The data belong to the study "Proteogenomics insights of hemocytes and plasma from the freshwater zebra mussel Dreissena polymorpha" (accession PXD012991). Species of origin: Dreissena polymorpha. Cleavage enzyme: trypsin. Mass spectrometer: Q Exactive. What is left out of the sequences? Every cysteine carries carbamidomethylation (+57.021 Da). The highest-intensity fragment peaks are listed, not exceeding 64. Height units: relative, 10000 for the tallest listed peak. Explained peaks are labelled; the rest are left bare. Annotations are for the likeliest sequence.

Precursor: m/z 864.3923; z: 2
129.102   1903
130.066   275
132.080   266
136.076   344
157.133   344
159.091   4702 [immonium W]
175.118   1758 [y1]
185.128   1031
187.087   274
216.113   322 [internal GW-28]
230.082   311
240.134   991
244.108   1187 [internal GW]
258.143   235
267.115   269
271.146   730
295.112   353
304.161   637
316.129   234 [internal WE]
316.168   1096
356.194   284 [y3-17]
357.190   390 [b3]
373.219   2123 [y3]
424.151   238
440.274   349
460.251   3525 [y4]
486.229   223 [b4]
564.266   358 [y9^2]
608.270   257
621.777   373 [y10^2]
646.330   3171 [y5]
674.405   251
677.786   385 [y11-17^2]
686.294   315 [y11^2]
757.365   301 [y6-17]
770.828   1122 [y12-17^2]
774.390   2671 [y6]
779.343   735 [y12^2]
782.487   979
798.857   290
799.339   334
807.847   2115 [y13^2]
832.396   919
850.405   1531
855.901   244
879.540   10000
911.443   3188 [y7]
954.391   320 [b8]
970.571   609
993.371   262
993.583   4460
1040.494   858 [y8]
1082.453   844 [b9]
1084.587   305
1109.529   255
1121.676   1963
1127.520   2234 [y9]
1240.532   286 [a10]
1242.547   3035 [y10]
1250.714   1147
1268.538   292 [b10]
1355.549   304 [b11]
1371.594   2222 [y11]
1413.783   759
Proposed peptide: IGWEDSEHQWSPTR (confidence 0.99)
Formula: C76H106N22O25
Error: +0.1 ppm
Matched intensity: 54%
Bond coverage: 12 of 13
Another precursor seems to contribute: ALMYEKNPPLAVVQR [z=2] - b2 185.128, b3 316.168, b5 608.270, y7 782.487, b7 850.405, y8 879.540, y9 993.583, y10 1121.676, y11 1250.714, y12 1413.783